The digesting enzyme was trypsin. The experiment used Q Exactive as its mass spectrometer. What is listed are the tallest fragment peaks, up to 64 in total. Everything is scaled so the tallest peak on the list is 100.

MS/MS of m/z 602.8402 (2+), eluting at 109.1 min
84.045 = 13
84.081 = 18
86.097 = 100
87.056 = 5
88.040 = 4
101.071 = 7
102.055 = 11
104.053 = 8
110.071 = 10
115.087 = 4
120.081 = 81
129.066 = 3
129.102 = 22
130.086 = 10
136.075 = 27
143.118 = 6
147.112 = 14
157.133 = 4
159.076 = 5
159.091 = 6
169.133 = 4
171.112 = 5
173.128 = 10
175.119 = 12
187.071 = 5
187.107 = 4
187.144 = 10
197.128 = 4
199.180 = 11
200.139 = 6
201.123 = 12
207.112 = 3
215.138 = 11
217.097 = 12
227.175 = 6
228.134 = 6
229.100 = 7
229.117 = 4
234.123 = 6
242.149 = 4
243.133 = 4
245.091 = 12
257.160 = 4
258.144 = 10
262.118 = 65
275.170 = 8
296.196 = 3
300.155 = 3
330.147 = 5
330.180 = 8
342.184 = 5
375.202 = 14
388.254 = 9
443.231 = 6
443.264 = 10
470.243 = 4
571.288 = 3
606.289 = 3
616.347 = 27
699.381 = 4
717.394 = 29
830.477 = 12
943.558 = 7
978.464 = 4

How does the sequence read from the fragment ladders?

Given a precursor m/z of 602.8402 and a charge of 2+, the neutral mass equals 1203.666 Da.

From a start of water plus a proton (19.018), the y ions read from the C-terminal end:
y1 147.112: +128.094 = K
y2 275.170: +128.058 = Q
y3 388.254: +113.084 = L/I
y5 616.347: +228.093 = a gap that may be D + L/I, or E + V, or M + P, or N + N (this step gives no order)
y6 717.394: +101.047 = T
y7 830.477: +113.083 = L/I
y8 943.558: +113.081 = L/I
Intact peptide (MH+) less the final y ion: 261.12 = a gap that may be F + N (this step gives no order)

Beginning at a proton (1.007), read the b ions from the N-terminus:
b2 262.118: +261.111 = a gap that may be F + N (this step gives no order)
b3 375.202: +113.084 = L/I

Partial sequence: [gap 261.111]LLT[gap 228.093]LQK. Each L may be isoleucine.

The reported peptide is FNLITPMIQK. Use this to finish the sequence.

The gap of 261.111 is FN, calculated 261.111.
The gap of 228.093 is PM, calculated 228.093.
The whole peptide comes to 1203.669 Da, against 1203.666 measured.

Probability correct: 99%
Peak assignments:
mz,ion
84.045,imm Q-NH3
84.081,imm K-NH3
86.097,imm L/I
87.056,imm N
101.071,imm Q
104.053,imm M
120.081,imm F
129.102,y1-H2O
130.086,y1-NH3
147.112,y1
187.144,int. IT-CO
197.128,int. IT-H2O
199.180,int. LI-CO
200.139,int. NL-CO
215.138,int. IT
227.175,int. LI
228.134,int. NL
229.100,int. PM
234.123,a2
242.149,int. IQ
245.091,b2-NH3
257.160,y2-H2O
258.144,y2-NH3
262.118,b2
275.170,y2
330.147,int. TPM
342.184,int. PMI
375.202,b3
388.254,y3
443.231,int. ITPM
470.243,int. PMIQ
616.347,y5
699.381,y6-H2O
717.394,y6
830.477,y7
943.558,y8